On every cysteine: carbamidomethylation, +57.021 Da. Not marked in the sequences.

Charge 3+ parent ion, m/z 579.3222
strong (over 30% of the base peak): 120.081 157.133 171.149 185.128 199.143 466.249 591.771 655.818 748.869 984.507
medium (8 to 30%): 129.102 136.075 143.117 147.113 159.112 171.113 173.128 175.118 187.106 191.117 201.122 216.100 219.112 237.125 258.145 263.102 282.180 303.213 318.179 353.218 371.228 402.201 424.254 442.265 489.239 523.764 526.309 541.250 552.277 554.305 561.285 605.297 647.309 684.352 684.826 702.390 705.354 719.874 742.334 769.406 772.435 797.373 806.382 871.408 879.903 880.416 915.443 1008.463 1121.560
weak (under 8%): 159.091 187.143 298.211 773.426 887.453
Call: VVVAFVHPDLGIGGAER (confidence 99%)
PTMs: none; Mass error: +1.8 ppm; Matched intensity: 36%; Precursor neutral mass: 1734.945 Da; Order not fixed by the main ion series: F5-V6, L10-I12, G13-E16
What each peak is: 175.118 is y1, 489.239 is y5, 772.435 is y8, 887.453 is y9, 984.507 is y10, 1121.560 is y11, 561.285 is y11^2, 684.352 is y13^2, 719.874 is y14^2, 769.406 is y15^2, 199.143 is b2, 298.211 is b3, 552.277 is y11-H2O^2, 171.149 is a2, 318.179 is VAF internal, 120.081 is F immonium

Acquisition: enzyme=trypsin. Acquisition details: instrument Q Exactive HF-X, fragmentation HCD.